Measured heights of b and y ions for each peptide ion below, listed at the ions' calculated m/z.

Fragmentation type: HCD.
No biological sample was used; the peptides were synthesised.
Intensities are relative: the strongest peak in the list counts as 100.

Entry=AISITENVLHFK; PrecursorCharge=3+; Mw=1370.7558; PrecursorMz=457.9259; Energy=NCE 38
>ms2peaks
147.113 (I=100) y1, 185.128 (I=45) b2, 294.181 (I=33) y2, 431.240 (I=52) y3, 494.267 (I=10) y8++
544.324 (I=28) y4, 615.335 (I=11) b6, 643.393 (I=11) y5, 757.436 (I=22) y6, 886.478 (I=21) y7
987.526 (I=31) y8
//

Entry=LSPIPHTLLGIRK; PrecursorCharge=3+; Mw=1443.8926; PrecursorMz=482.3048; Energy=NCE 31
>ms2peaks
147.113 (I=5) y1, 201.123 (I=18) b2, 303.214 (I=1) y2, 400.771 (I=1) y7++, 469.301 (I=12) y8++
473.319 (I=9) y4, 517.827 (I=100) y9++, 574.369 (I=4) y10++, 586.404 (I=10) y5, 622.896 (I=10) y11++
666.411 (I=7) y12++, 699.488 (I=8) y6, 800.535 (I=19) y7, 937.594 (I=3) y8, 1034.647 (I=19) y9
//

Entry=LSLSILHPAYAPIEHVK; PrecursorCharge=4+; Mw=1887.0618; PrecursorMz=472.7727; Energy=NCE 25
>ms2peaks
147.113 (I=2) y1, 192.124 (I=1) y3++, 201.123 (I=46) b2, 246.181 (I=2) y2, 256.645 (I=1) y4++
314.207 (I=2) b3, 361.713 (I=42) y6++, 375.541 (I=4) y10+++, 382.737 (I=1) b7++, 383.240 (I=4) y3
397.232 (I=6) y7++, 401.239 (I=2) b4, 421.228 (I=1) y11+++, 458.922 (I=2) y12+++, 466.782 (I=1) b9++
478.764 (I=1) y8++, 496.617 (I=3) y13+++, 512.283 (I=11) y4, 514.282 (I=1) y9++, 514.324 (I=1) b5
525.628 (I=12) y14+++, 548.313 (I=2) b10++, 562.809 (I=13) y10++, 563.323 (I=19) y15+++, 581.326 (I=1) b16+++
583.832 (I=3) b11++, 592.333 (I=5) y16+++, 625.367 (I=7) y5, 631.338 (I=9) y11++, 687.880 (I=13) y12++
722.420 (I=33) y6, 744.422 (I=19) y13++, 764.466 (I=1) b7, 787.938 (I=100) y14++, 793.457 (I=4) y7
844.480 (I=1) y15++, 932.556 (I=1) b9, 956.520 (I=4) y8, 1027.557 (I=1) y9, 1095.620 (I=1) b10
1124.610 (I=15) y10, 1166.657 (I=1) b11, 1261.669 (I=1) y11
//